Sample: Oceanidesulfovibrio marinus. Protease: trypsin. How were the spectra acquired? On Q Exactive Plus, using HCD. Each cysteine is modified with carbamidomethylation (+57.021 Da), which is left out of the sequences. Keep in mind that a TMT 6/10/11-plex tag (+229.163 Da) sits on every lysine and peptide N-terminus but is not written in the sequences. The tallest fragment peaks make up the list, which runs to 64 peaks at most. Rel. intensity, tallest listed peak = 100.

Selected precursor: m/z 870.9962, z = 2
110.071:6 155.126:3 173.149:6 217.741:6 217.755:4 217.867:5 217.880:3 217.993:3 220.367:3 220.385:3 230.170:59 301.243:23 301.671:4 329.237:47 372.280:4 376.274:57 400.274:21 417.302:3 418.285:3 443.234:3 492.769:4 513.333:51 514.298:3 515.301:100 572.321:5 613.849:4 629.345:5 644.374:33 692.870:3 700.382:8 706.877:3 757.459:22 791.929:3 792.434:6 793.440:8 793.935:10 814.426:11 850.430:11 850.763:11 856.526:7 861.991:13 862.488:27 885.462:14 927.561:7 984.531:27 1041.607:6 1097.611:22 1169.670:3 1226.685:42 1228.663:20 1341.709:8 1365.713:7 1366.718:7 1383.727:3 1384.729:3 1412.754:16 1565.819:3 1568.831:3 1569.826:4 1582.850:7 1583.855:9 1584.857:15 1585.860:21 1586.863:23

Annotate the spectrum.
376.274 (y1), 513.333 (y2), 644.374 (y3), 757.459 (y4), 856.526 (y5), 927.561 (y6), 1041.607 (y7), 1169.670 (y9), 1226.685 (y10), 613.849 (y10²⁺), 1341.709 (y11), 1412.754 (y12), 706.877 (y12²⁺), 329.237 (b1), 400.274 (b2), 515.301 (b3), 572.321 (b4), 629.345 (b5), 700.382 (b6), 814.426 (b7), 885.462 (b8), 984.531 (b9), 1097.611 (b10), 1228.663 (b11), 1365.713 (b12), 301.243 (a1), 372.280 (a2), 861.991 (precursor-H2O²⁺), 862.488 (precursor-NH3²⁺), 110.071 (immonium H), 230.170 (intact tag), 1366.718 (b12 13C)

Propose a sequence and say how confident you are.
VADGGANAVLMHK 0.99

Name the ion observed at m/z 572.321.
What appears at m/z 572.321 is b4, namely the first 4 residues (VADG), charge 1+.